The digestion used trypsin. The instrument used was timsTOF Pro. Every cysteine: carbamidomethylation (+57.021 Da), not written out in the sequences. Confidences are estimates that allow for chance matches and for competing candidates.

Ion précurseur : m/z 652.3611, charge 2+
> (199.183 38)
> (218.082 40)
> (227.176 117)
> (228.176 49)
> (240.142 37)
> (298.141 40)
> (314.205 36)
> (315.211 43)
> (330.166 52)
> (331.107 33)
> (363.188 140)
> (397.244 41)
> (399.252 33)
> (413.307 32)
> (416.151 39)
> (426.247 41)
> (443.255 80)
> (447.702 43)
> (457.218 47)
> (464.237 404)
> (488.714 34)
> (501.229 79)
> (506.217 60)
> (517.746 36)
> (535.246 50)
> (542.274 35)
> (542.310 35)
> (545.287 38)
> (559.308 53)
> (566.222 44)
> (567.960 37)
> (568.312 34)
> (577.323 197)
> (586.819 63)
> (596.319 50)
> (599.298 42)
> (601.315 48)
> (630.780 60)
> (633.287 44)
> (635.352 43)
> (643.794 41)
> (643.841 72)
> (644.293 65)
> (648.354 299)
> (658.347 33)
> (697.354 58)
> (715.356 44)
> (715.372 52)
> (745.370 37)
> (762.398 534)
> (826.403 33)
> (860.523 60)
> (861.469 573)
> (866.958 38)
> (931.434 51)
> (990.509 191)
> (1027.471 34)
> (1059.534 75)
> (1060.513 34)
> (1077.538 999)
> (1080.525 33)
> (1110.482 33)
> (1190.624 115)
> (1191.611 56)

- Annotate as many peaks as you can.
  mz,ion
363.188,y3 +SEK
464.237,y4 +T
577.323,y5 +L
648.354,y6 +A
762.398,y7 +N
861.469,y8 +V
990.509,y9 +E
1077.538,y10 +S
1190.624,y11 +L
227.176,b2 +LL
314.205,b3 +S
443.255,b4 +E
542.310,b5 +V
559.308,y5-18
745.370,y7-17
1059.534,y10-18
1060.513,y10-17
586.819,y11-18(2+)
199.183,a2
643.841,precursor-17(2+)
330.166,internal LSE

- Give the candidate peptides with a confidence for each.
  LLSEVNALTSEK (confidence 99%)

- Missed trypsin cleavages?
  Missed cleavages: none.

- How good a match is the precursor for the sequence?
  The calculated m/z is 652.3588, so the error is +3.5 ppm.